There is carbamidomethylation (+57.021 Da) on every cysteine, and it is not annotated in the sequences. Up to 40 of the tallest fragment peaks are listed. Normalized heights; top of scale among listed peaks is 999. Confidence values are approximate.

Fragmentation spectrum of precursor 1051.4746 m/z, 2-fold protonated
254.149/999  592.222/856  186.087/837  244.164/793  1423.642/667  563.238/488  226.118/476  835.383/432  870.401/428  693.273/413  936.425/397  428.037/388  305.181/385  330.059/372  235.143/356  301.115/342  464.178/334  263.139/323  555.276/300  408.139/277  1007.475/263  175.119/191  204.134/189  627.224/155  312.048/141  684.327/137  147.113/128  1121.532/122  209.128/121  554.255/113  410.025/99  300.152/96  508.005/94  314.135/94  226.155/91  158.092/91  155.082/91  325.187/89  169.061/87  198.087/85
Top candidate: ATVYEDPQVNDWESYTGK
Probability correct: 0.90
Calculated monoisotopic mass: 2100.9276 Da
Explained intensity: 37%
Backbone bonds with an ion: 7 of 17
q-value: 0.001
Neutral mass: 2100.935 Da
Fragment matches:
* 147.11 = y1
* 204.13 = y2
* 305.18 = y3
* 555.28 = y5
* 684.33 = y6
* 870.40 = y7
* 1423.64 = y12
* 155.08 = b2-H2O
* 254.15 = b3-H2O
* 244.16 = a3
* 325.19 = int PQV
* 408.14 = int YED
* 554.26 = int PQVND

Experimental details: Cleavage enzyme: trypsin.